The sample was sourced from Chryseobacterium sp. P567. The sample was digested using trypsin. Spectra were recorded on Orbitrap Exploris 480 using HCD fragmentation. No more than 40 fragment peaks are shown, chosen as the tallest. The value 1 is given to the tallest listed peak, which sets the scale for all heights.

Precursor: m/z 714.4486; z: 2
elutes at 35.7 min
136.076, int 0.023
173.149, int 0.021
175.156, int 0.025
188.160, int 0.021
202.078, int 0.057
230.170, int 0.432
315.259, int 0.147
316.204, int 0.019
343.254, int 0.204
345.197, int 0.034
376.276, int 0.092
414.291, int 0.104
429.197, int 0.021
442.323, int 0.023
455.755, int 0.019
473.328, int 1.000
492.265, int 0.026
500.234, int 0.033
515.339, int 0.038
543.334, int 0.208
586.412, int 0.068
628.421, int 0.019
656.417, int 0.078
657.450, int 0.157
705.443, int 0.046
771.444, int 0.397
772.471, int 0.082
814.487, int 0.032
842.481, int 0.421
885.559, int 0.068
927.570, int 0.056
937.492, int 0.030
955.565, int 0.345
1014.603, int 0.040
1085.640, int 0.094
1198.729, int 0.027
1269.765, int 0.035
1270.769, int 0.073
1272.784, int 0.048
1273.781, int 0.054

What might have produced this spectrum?
(+229.16)-IAELDAIPK(+229.16) (confidence 0.99)

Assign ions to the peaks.
376.276 = y1 +K(+229.16); 473.328 = y2 +P; 586.412 = y3 +I; 657.450 = y4 +A; 772.471 = y5 +D; 885.559 = y6 +L; 1014.603 = y7 +E; 1085.640 = y8 +A; 343.254 = b1 +(+229.16)-I; 414.291 = b2 +A; 543.334 = b3 +E; 656.417 = b4 +L; 771.444 = b5 +D; 842.481 = b6 +A; 955.565 = b7 +I; 315.259 = a1; 515.339 = a3; 628.421 = a4; 814.487 = a6; 927.570 = a7; 705.443 = precursor-H2O(2+); 429.197 = internal-AELD; 230.170 = intact tag